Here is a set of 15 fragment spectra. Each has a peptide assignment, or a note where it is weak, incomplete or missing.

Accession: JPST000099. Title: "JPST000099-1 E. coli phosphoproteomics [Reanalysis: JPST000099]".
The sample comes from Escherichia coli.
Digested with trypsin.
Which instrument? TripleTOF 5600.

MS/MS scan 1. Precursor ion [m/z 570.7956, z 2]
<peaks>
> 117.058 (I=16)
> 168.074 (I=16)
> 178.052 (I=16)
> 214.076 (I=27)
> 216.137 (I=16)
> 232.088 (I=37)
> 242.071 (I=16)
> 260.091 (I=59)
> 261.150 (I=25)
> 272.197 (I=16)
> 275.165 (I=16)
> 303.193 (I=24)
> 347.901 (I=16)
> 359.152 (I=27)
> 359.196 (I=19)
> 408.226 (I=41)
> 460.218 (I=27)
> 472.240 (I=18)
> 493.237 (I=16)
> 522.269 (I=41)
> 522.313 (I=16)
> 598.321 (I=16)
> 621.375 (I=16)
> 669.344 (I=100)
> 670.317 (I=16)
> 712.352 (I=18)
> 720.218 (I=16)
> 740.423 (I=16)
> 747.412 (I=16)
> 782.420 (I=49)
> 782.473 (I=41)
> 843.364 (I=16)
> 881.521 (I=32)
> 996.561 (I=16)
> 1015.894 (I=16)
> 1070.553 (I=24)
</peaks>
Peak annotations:
  408.226 y3 +FNK
  522.269 y4 +N
  669.344 y5 +F
  782.420 y6 +L
  260.091 b2 +(cam)-SD
  359.152 b3 +V
  472.240 b4 +L
  232.088 a2
Peptide call: (cam)-SDVLFNFNK [0.70]

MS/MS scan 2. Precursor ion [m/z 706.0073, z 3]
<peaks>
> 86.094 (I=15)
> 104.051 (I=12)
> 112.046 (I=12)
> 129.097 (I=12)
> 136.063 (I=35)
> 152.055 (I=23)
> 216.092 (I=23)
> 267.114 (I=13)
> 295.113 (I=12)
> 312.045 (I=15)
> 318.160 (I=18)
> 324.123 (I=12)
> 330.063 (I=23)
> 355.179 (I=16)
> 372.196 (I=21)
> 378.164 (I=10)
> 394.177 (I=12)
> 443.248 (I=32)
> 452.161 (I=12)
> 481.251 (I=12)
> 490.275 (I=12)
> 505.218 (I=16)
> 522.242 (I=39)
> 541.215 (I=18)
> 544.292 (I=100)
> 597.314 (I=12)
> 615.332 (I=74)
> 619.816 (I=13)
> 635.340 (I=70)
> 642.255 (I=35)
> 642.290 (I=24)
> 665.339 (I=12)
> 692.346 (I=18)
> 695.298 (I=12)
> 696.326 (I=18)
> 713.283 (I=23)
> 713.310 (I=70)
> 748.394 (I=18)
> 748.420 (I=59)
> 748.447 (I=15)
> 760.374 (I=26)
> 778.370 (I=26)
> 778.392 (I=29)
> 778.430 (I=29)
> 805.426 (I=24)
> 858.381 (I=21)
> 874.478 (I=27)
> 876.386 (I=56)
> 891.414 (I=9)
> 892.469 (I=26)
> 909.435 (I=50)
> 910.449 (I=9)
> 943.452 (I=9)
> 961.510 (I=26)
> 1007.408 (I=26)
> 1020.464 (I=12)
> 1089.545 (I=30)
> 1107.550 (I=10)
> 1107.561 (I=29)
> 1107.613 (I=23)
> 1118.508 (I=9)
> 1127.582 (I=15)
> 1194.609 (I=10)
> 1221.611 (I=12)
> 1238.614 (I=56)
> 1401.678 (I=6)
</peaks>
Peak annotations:
  541.215 y4
  642.255 y5 +T
  713.310 y6 +A
  1007.408 y8 +MY
  394.177 b4
  522.242 b5 +Q
  748.420 b7 +II
  805.426 b8 +G
  892.469 b9 +S
  1107.550 b11 +SQ
  1238.614 b12 +M
  1401.678 b13 +Y
  372.196 y3-H3PO4
  452.161 y3-H2O
  544.292 y5-H3PO4
  615.332 y6-H3PO4
  695.298 y6-H2O
  778.392 y7-H3PO4
  909.435 y8-H3PO4
  505.218 b5-NH3
  481.251 b10-H2O^2
  1089.545 b11-H2O
  778.370 b15-H2O^2
  295.113 internal MY
  86.094 immonium L/I
  104.051 immonium M
Peptide call: AANHQIIGSSQMYATAQS(ph)R isolated at M+2 [0.99]
Molecular formula: C84H137N28O32PS; Theoretical neutral mass: 2112.9412 Da; Protein: UPF0339 protein YegP (yegP, Q8X7I0); Protein's organism: Escherichia coli; Order not fixed by the main ion series: A1-H4, S10-Q11, A16-R19

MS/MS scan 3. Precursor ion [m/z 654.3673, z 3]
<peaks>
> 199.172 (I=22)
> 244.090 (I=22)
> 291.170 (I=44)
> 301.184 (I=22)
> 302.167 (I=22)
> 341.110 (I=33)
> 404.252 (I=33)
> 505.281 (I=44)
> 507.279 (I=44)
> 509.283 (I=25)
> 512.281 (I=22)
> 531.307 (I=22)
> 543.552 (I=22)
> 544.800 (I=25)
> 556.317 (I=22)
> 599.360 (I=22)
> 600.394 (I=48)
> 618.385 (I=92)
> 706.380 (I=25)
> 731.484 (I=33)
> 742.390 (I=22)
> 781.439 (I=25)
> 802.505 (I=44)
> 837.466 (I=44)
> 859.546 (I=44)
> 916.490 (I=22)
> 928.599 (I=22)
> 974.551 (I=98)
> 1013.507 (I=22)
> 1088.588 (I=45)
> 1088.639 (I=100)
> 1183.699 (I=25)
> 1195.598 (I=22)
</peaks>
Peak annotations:
  291.170 y3 +SGK
  404.252 y4 +L
  618.385 y6 +LT
  802.505 y8 +AI
  974.551 y10 +N(deam)G
  1088.588 y11 +N
  544.800 y11^2
  781.439 y16^2
  301.184 y6-NH3^2
Peptide call: GGTLAGTTTLNN(deam)GAILTLSGK [0.85]
Molecular formula: C83H145N23O31; Theoretical neutral mass: 1960.0477 Da; Precursor mass error: +16.5 ppm; Protein: Antigen 43 (flu, P39180); Protein's organism: Escherichia coli; Order not fixed by the main ion series: G1-A5, G6-L10, N12-G13, A14-I15, L16-T17, S19-K21

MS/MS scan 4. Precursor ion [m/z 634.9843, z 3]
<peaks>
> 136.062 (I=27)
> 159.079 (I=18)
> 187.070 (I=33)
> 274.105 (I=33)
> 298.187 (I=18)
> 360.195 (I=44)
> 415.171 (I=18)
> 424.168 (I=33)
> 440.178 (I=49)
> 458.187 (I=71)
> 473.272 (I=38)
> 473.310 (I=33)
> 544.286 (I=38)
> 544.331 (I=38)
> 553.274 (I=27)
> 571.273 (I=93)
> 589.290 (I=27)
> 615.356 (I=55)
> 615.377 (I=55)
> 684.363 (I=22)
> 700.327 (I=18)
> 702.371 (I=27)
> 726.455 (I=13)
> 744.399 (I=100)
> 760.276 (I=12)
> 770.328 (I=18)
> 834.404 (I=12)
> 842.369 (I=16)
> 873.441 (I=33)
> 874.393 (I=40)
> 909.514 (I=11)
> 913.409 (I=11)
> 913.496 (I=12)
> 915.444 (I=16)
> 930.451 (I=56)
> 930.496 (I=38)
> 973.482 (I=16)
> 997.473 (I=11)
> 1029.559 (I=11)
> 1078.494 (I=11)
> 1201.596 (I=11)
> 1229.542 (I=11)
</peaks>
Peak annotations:
  360.195 y3 +QGR
  615.356 y6 +AAI
  744.399 y7 +E
  873.441 y8 +E
  930.451 y9 +G
  1201.596 y12 +DGV
  274.105 b2 +(cam)-DT
  589.290 b5 +TTI
  702.371 b6 +I
  973.482 b9 +DGV
  458.187 b4-H2O
  571.273 b5-H2O
  684.363 b6-H2O
  187.070 internal GE
Peptide call: (cam)-DTTTIIDGVGEEAAIQGR [0.25] or D(cam)TTTIIDGVGEEAAIQGR [0.05]
The fragments leave the site open.

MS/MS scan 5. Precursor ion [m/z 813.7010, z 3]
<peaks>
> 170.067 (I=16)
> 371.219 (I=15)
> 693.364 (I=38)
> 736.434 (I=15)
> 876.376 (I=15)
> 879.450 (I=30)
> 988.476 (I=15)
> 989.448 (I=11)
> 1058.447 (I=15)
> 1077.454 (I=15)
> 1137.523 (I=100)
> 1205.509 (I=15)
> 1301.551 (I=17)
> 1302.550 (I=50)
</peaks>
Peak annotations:
  876.376 y9
  1077.454 y11 +SN
  1205.509 y13 +GA
  1302.550 y14 +P
  693.364 b7
  879.450 b8 +W
  1137.523 b10 +EE
Peptide call: DVRPPAGWEEPGASNNSGDN(deam)GSPK [0.70] or DVRPPAGWEEPGASNN(deam)SGDNGSPK [0.15]
The fragments leave the site open.

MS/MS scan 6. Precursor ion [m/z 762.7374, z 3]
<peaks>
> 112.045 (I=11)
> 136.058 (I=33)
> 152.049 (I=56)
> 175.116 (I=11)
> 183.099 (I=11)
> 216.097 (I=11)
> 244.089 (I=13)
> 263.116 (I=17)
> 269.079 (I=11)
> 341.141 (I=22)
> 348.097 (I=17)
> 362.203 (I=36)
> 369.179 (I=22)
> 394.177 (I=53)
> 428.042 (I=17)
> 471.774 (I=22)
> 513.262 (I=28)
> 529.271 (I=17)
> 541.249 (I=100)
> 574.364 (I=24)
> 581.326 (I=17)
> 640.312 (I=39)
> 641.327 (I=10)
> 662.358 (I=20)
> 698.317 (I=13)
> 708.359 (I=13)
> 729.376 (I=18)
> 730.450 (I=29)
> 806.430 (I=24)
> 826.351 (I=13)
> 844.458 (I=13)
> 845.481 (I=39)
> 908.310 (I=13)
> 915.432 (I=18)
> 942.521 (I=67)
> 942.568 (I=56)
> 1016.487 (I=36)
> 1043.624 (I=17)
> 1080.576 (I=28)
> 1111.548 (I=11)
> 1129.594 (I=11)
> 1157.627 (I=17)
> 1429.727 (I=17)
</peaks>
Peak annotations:
  362.203 y4
  574.364 y6 +LV
  730.450 y8 +GV
  845.481 y9 +N(deam)
  942.521 y10 +P
  471.774 y10^2
  1157.627 y12 +NT
  729.376 b7
  915.432 b9 +DA
  1016.487 b10 +T
  806.430 y17-NH3^2
  394.177 b4-H2O
  541.249 b5-H2O
  640.312 b6-H2O
  1111.548 b11-H2O
  369.179 internal PN(deam)GV
Peptide call: EPQGFVADATINTPN(deam)GVLVASGK [0.90]
Molecular formula: C100H160N26O35; Theoretical neutral mass: 2285.1539 Da; Precursor mass error: +15.9 ppm; Protein: Ribosome-associated factor Y (yfiA, P0AD51); Protein's organism: Escherichia coli; Order not fixed by the main ion series: E1-A7, D8-A9, N12-T13, G16-V17, L18-V19, A20-K23

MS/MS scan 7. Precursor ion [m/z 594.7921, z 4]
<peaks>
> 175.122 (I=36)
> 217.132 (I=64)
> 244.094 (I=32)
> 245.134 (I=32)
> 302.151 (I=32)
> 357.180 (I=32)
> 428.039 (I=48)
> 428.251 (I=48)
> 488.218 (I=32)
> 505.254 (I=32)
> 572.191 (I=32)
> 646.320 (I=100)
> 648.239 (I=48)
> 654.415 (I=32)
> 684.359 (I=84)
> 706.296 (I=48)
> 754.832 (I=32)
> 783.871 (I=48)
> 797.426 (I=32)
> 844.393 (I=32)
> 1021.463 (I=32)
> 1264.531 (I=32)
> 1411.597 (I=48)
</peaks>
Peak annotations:
  175.122 y1 +R
  646.320 y5
  1264.531 y11
  1411.597 y12 +F
  706.296 y12^2
  754.832 y13^2 +P
  244.094 b3 +DAG
  357.180 b4 +L
  684.359 b7 +VVE
  844.393 y7-NH3
  302.151 internal PFG
  488.218 internal PFGGE
Peptide call: DAGLVVEIAPFGGEC(cam)SQNEIDR [0.90]
Molecular formula: C100H158N28O37S; Theoretical neutral mass: 2375.1063 Da; Precursor mass error: +13.9 ppm; Protein: Glycerol dehydrogenase (gldA, P0A9S5); Protein's organism: Escherichia coli; Order not fixed by the main ion series: D1-G3, V5-E7, I8-A9, G12-Q17, N18-D21

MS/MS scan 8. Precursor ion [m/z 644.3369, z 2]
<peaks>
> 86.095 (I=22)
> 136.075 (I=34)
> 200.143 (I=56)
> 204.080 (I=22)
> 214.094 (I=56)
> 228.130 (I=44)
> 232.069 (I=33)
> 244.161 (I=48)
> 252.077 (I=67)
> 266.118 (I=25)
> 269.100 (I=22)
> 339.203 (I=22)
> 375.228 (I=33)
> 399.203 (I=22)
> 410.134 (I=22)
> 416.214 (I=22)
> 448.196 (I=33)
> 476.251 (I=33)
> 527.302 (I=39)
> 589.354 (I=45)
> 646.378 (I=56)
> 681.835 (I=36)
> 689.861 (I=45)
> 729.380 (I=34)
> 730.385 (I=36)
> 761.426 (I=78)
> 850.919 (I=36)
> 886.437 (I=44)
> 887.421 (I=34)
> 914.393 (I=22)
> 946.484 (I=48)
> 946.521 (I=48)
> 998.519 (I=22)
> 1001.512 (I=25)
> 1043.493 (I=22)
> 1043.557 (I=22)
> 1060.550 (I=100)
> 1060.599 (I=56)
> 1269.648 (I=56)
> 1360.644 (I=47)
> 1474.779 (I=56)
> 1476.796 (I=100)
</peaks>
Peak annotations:
  375.228 y3 +SLR
  589.354 y5 +TI
  646.378 y6 +G
  761.426 y7 +N(deam)
  946.484 y9 +GQ
  1060.550 y10 +N
  228.130 b2 +NL
  399.203 b4 +NG
  1043.493 y10-NH3
  86.095 immonium L/I
Peptide call: NLNGQN(deam)GTISLR [0.90] or NLNGQ(deam)NGTISLR [0.05]
The fragments leave the site open.
Molecular formula: C52H90N18O20; Theoretical neutral mass: 1286.6579 Da; Precursor mass error: +1.1 ppm; Protein: Antigen 43 (flu, P39180); Protein's organism: Escherichia coli; Order not fixed by the main ion series: N1-L2, T8-I9, S10-R12

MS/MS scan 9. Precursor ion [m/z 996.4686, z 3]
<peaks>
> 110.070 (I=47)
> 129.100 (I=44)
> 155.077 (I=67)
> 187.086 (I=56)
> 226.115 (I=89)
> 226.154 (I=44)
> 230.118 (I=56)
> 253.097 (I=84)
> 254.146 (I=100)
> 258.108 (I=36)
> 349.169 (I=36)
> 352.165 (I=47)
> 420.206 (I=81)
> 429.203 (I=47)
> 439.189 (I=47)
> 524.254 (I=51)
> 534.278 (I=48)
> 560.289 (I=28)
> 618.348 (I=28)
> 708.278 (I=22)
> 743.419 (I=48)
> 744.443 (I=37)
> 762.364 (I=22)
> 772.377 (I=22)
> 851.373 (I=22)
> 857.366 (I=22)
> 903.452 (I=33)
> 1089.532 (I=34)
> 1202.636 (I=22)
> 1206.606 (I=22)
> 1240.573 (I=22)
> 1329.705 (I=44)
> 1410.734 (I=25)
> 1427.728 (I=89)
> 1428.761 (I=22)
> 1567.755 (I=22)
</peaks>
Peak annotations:
  349.169 y3 +SDK
  420.206 y4 +A
  743.419 y7 +PLL
  253.097 b2 +DH
  352.165 b3 +V
  439.189 b4 +S
  129.100 y1-H2O
  110.070 immonium H
Peptide call: DHVSILAM(ox)NEDEAEALTGESDPLLASDK isolated at M+1 [0.55] or DHVSILAM(ox)N(deam)EDEAEALTGESDPLLASDK [0.05]
Deamidation and a 13C precursor both add about 1 Da.

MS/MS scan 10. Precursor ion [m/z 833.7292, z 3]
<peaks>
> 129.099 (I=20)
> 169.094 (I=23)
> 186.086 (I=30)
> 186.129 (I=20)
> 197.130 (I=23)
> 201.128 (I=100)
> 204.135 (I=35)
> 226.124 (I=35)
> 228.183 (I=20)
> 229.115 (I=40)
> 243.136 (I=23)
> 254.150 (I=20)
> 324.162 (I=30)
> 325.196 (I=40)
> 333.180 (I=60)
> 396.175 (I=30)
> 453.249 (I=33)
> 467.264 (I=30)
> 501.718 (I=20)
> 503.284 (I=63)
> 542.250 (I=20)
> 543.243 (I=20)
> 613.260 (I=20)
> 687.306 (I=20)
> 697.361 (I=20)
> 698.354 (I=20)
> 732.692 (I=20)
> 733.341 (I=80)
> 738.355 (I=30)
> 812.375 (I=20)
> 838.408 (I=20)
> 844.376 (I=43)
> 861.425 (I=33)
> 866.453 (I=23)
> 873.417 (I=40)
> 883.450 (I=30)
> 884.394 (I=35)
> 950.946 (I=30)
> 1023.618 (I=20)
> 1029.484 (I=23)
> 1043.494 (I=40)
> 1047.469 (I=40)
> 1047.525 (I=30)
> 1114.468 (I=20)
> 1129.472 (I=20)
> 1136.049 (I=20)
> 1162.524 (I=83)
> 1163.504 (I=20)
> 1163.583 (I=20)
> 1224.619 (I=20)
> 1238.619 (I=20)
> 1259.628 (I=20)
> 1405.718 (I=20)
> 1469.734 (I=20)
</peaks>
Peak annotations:
  204.135 y2 +GK
  333.180 y3 +E
  503.284 y5 +GL
  733.341 y7 +DN(deam)
  1047.469 y9 +WQ
  1162.524 y10 +D
  950.946 y17^2
  1043.494 y19^2 +QG
  1136.049 y21^2 +GQ
  229.115 b2 +DL
  542.250 b5 +GQQ
  883.450 b9
  1238.619 b12 +PEE
  243.136 y5-H2O^2
  844.376 y8-NH3
  687.306 y12-NH3^2
  738.355 b8-NH3
  866.453 b9-NH3
  186.086 internal GQ
Peptide call: DLGQQGGVKPEEVDWQDN(deam)GLEGK [0.98]
Molecular formula: C106H163N29O41; Theoretical neutral mass: 2498.1561 Da; Precursor mass error: +3.9 ppm; Protein: Respiratory nitrate reductase 1 alpha chain (narG, P09152); Protein's organism: Escherichia coli; Order not fixed by the main ion series: D1-L2, G3-Q4, G7-K9, P10-E12, W15-Q16, D17-N18, G19-L20, G22-K23

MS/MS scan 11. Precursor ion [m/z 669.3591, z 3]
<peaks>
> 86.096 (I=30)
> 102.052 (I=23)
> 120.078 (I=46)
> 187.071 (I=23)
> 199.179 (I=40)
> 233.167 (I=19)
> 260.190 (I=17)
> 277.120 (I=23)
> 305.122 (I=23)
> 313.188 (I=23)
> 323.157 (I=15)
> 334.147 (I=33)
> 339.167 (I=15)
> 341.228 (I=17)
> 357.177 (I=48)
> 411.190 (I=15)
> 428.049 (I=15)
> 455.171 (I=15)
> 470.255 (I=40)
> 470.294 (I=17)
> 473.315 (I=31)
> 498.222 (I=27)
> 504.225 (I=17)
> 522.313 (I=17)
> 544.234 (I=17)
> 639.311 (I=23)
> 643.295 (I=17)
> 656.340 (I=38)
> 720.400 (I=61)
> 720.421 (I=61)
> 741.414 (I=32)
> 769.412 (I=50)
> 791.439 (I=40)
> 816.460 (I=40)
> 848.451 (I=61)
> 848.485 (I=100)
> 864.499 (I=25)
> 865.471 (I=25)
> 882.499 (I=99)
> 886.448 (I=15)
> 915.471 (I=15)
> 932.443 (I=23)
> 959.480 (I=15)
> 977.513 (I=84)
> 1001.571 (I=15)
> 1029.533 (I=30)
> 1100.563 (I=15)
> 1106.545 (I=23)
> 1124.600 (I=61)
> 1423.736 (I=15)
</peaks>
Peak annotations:
  473.315 y4
  720.400 y6 +GW(kyn)
  791.439 y7 +A
  848.451 y8 +G
  977.513 y9 +E
  1423.736 y13
  470.255 b4
  769.412 b7 +LEG
  882.499 b8 +I
  959.480 y9-H2O
  1106.545 y10-H2O
  864.499 b8-H2O
  865.471 b8-NH3
  199.179 a2
  741.414 a7
  187.071 internal EG
  277.120 internal FE
  339.167 internal INE-H2O
  357.177 internal INE
  86.096 immonium L/I
  120.078 immonium F
Peptide call: IINELEGIFEGAGW(kyn)NVIK [0.85]
Molecular formula: C92H144N22O28; Theoretical neutral mass: 2005.0520 Da; Precursor mass error: +1.7 ppm; Protein: Pyruvate dehydrogenase E1 component (aceE, P0AFG9); Protein's organism: Escherichia coli; Order not fixed by the main ion series: I1-E4, E6-G7, G13-W14, N15-K18

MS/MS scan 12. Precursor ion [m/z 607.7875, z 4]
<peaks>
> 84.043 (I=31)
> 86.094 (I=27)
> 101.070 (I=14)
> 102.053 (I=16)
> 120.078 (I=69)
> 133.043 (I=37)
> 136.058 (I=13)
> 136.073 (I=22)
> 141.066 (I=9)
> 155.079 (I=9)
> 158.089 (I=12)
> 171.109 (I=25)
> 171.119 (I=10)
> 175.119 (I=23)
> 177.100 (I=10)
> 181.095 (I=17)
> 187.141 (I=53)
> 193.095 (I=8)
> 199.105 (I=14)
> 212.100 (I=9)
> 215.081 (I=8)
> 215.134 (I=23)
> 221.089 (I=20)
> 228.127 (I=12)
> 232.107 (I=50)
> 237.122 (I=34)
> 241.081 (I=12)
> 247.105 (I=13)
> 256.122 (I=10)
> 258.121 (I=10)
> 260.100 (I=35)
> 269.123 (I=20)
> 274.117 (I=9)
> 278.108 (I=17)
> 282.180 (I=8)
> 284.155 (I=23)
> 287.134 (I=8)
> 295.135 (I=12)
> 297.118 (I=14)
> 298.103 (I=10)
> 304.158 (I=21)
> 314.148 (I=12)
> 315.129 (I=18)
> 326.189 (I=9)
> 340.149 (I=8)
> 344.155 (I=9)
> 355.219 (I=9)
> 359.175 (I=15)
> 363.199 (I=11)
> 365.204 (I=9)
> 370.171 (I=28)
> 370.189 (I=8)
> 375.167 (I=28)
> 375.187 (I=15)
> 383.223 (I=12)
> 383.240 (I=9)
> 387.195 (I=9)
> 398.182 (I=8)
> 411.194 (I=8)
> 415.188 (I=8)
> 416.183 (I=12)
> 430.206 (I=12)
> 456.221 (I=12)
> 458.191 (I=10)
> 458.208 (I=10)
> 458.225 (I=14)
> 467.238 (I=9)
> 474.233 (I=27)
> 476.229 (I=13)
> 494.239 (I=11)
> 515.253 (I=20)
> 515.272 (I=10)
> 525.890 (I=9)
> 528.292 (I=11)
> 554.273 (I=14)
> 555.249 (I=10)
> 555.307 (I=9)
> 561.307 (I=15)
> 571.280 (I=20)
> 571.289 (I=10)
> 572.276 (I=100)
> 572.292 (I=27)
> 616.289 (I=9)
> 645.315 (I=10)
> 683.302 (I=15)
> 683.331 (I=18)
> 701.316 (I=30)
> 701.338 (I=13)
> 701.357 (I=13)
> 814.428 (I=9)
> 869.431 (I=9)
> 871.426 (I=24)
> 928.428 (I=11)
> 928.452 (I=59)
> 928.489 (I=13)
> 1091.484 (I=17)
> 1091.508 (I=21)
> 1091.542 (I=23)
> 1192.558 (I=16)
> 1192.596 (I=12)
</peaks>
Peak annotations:
  175.119 y1 +R
  304.158 y2 +E
  215.134 b2 +TL
  375.167 b3 +C(cam)
  474.233 b4 +V
  701.357 b6 +VQ
  1091.508 b9 +E(cam)GF
  158.089 y1-NH3
  287.134 y2-NH3
  456.221 b4-H2O
  187.141 a2
  84.043 immonium E-H2O
  86.094 immonium L/I
  101.070 immonium Q
  102.053 immonium E
  120.078 immonium F
  133.043 immonium C(cam)
  136.073 immonium Y
Peptide call: TLC(cam)VVQE(cam)GFPTYGGLEGGAMER [0.25] or TLC(cam)VVQEGFPTYGGLE(cam)GGAMER [0.05]
The fragments leave the site open.

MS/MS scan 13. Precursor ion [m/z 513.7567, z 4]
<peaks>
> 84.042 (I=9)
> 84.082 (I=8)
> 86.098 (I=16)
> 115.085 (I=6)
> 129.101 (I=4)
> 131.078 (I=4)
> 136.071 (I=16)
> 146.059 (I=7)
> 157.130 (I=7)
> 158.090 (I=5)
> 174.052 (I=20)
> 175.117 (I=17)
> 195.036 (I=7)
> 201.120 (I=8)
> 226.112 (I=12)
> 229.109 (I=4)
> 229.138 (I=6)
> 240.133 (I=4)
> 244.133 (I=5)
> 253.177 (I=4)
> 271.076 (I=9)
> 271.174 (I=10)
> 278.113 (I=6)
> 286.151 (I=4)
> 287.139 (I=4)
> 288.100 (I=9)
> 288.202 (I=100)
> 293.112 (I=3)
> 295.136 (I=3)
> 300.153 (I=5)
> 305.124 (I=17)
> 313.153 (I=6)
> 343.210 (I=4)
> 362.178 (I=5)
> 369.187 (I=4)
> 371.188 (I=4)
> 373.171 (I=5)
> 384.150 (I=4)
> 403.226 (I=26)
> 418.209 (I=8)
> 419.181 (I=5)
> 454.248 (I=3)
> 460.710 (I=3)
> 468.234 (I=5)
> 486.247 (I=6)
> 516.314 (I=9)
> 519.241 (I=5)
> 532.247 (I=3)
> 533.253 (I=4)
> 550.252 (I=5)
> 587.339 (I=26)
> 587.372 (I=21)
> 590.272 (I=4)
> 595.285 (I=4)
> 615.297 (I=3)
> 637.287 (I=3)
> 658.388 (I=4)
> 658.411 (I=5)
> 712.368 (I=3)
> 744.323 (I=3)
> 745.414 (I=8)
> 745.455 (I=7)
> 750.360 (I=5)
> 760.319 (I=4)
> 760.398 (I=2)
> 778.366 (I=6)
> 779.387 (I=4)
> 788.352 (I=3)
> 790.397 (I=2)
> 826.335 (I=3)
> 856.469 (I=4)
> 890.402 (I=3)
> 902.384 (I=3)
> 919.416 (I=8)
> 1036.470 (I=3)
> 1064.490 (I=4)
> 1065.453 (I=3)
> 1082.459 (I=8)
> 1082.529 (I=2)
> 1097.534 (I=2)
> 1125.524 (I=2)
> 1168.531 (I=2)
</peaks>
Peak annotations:
  175.117 y1 +R
  288.202 y2 +L
  403.226 y3 +D
  516.314 y4 +I
  658.388 y6 +AA
  745.414 y7 +S
  760.398 y13^2
  305.124 b2 +NW(kyn)
  418.209 b3 +I
  919.416 b7
  1082.459 b8 +Y
  590.272 b9^2 +P
  158.090 y1-NH3
  271.174 y2-NH3
  856.469 y8-NH3
  288.100 b2-NH3
  902.384 b7-NH3
  1065.453 b8-NH3
  293.112 internal EY
  300.153 internal AID
  373.171 internal DKE
  550.252 internal KEEY
  86.098 immonium L/I
Peptide call: NW(kyn)IDKEEYPQSAAIDLR [0.90]
Molecular formula: C90H138N24O31; Theoretical neutral mass: 2050.9960 Da; Precursor mass error: +0.8 ppm; Order not fixed by the main ion series: N1-W2, K5-E7

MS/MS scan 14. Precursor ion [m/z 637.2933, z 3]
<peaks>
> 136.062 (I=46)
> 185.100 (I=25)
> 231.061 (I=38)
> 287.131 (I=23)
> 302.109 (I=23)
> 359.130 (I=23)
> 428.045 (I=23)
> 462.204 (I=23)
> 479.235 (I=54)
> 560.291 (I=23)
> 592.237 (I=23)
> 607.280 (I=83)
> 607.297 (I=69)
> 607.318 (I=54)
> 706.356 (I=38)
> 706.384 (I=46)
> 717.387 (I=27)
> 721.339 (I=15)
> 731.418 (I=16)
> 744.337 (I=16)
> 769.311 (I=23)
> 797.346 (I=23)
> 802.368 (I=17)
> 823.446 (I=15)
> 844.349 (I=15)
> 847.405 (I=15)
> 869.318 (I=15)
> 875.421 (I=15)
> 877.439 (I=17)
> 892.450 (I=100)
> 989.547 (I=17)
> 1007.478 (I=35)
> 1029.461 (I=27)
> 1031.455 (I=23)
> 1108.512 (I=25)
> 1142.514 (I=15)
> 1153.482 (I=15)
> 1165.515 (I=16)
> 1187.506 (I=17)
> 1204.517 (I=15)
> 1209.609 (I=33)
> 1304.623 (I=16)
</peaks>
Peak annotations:
  479.235 y3 +W(kyn)NR
  607.297 y4 +Q
  706.356 y5 +V
  892.450 y6 +W
  1007.478 y7 +D
  1108.512 y8 +T
  231.061 b2 +DD
  802.368 b8
  1204.517 b11 +TDW
  462.204 y3-NH3
  875.421 y6-NH3
  1304.623 y10-H2O
  1187.506 b11-NH3
Peptide call: DDAGQTLTTDWVQW(kyn)NR [0.40]

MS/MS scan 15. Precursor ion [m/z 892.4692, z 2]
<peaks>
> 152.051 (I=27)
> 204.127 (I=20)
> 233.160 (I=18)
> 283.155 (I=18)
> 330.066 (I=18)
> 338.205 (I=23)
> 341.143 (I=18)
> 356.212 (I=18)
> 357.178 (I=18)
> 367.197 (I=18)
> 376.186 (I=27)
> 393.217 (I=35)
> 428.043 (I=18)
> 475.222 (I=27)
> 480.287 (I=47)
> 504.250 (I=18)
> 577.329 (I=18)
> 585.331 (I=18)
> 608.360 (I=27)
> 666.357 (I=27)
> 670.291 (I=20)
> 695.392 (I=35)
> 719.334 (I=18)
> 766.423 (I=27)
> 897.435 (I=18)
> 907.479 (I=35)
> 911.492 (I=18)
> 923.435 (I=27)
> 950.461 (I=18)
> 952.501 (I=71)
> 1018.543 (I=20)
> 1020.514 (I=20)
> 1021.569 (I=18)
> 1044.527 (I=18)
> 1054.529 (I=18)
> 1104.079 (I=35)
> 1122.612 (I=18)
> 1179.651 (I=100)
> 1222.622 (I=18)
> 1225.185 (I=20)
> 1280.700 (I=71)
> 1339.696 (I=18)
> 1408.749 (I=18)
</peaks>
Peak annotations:
  367.197 y3 +YGK
  480.287 y4 +L
  695.392 y7 +SGA
  766.423 y8 +A
  952.501 y9 +W
  1122.612 y11 +GL
  1179.651 y12 +G
  1280.700 y13 +T
  1408.749 y14 +Q
  376.186 b3 +FLD
  504.250 b4 +Q
  719.334 b7 +TGG
  233.160 a2
  357.178 internal LDQ
Peptide call: FLDQTGGLWASGALYGK [0.99]
Molecular formula: C83H122N20O24; Theoretical neutral mass: 1782.8941 Da; Precursor mass error: +16.7 ppm; Order not fixed by the main ion series: F1-D3, S11-A13, Y15-K17